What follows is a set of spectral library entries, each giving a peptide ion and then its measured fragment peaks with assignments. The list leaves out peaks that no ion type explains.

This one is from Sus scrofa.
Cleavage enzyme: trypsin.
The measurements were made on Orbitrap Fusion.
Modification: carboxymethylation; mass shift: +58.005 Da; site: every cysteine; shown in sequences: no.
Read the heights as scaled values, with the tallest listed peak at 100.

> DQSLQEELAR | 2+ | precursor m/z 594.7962
[
173.128 / 3 "internal-SL-CO"
175.119 / 8 "y1"
201.123 / 3 "internal-SL"
216.098 / 3 "a2"
226.082 / 9 "b2-H2O"
227.066 / 17 "b2-NH3"
244.093 / 46 "b2"
246.156 / 10 "y2"
313.115 / 29 "b3-H2O"
314.101 / 5 "b3-NH3"
331.125 / 17 "b3"
359.241 / 9 "y3"
364.190 / 3 "y6-H2O^2"
426.199 / 11 "b4-H2O"
464.249 / 3 "y8-H2O^2"
488.284 / 15 "y4"
528.280 / 3 "y9-H2O^2"
585.793 / 2 "precursor-H2O^2"
586.292 / 2 "precursor-H2O^2 13C"
599.316 / 3 "y5-H2O"
617.326 / 40 "y5"
727.374 / 9 "y6-H2O"
728.362 / 13 "y6-NH3"
745.385 / 72 "y6"
858.468 / 38 "y7"
927.489 / 6 "y8-H2O"
928.479 / 5 "y8-NH3"
945.500 / 100 "y8"
]
Confidence in the match: 99%